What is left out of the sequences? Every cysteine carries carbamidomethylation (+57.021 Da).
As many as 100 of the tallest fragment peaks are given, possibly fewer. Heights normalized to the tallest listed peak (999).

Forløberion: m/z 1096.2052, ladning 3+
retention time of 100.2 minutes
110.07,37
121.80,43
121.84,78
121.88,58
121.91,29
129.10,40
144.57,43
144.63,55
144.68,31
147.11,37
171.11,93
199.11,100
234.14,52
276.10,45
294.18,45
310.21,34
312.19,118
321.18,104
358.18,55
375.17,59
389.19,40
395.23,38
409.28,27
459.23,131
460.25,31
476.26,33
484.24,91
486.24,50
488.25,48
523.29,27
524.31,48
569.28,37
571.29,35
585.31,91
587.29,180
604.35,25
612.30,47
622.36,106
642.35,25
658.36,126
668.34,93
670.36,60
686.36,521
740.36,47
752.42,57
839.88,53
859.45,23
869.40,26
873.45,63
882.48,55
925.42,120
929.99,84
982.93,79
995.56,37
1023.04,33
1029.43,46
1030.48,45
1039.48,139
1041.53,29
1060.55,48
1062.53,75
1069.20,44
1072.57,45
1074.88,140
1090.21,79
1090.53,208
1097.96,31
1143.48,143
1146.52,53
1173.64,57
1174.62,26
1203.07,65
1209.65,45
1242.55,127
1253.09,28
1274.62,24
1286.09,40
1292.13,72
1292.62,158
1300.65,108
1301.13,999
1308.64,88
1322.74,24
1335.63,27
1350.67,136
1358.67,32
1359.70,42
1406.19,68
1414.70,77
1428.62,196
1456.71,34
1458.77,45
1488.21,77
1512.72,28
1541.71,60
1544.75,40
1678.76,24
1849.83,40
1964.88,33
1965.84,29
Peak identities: y1 +K (147.11); y2 +S (234.14); y3 +S (321.18); y4 +Y (484.24); y5 +Q (612.30); y6 +Q (740.36); y7 +E (869.40); y8 +C (1029.43); y9 +N (1143.48); y10 +V (1242.55); y11 +W (1428.62); y12 +L (1541.71); y13 +H (1678.76); y13(2+) (839.88); y15 +GN (1849.83); y15(2+) (925.42); y16(2+) +N[Deamidated] (982.93); y17(2+) +L (1039.48); y19(2+) +VD (1146.52); y20(2+) +L (1203.07); y22(2+) +PV (1301.13); y23(2+) +V (1350.67); y24(2+) +Q (1414.70); y25(2+) +M[Oxidation] (1488.21); y26(2+) +L (1544.75); b2 +TP (199.11); b3 +L (312.19); b4 +M[Oxidation] (459.23); b5 +Q (587.29); b6 +V (686.36); b8 +PV (882.48); b9 +L (995.56); b11 +VD (1209.65); b12 +L (1322.74); b16(2+) (873.45); b17(2+) +L (929.99); b18(2+) +W (1023.04); b19(2+) +V (1072.57); y1-H2O (129.10); y17-H2O(2+) (1030.48); y22-H2O(2+) (1292.13); y22-NH3(2+) (1292.62); y24-NH3(2+) (1406.19); b3-H2O (294.18); b4-CH4SO (395.23); b5-CH4SO (523.29); b5-H2O (569.28); b6-CH4SO (622.36); b6-H2O (668.34); a2 (171.11); a6 (658.36); p-CH4SO(3+) (1074.88); p-H2O(3+) (1090.21); p-NH3(3+) (1090.53); M[Oxidation]Q internal (276.10); PVL internal (310.21); PLM[Oxidation] internal (358.18); M[Oxidation]QV internal (375.17); LM[Oxidation]Q internal (389.19); VPVL internal (409.28); PLM[Oxidation]Q internal (486.24); LM[Oxidation]QV internal (488.25); PVLVD internal (524.31); PLM[Oxidation]QV internal (585.31); Imm-H (110.07)
Suggested sequence: TPLM[Oxidation]QVPVLVDLN[Deamidated]GNHLWVNCEQQYSSK 98%
Modified residues: oxidation on M4 and deamidation on N13; Calculated monoisotopic mass: 3285.5798 Da; Precursor neutral mass: 3285.594 Da; Residues the ladder does not order: T1-P2, P7-V8, V10-D11, G14-N15

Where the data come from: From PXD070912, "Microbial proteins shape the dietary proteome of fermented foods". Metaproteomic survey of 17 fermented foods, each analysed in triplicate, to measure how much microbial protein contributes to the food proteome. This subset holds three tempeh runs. Recorded for this sample: material: tempeh; extract: SDS lysate, S-Trap tryptic peptides. The digesting enzyme was trypsin. Which instrument and fragmentation? Orbitrap Exploris 480 and HCD.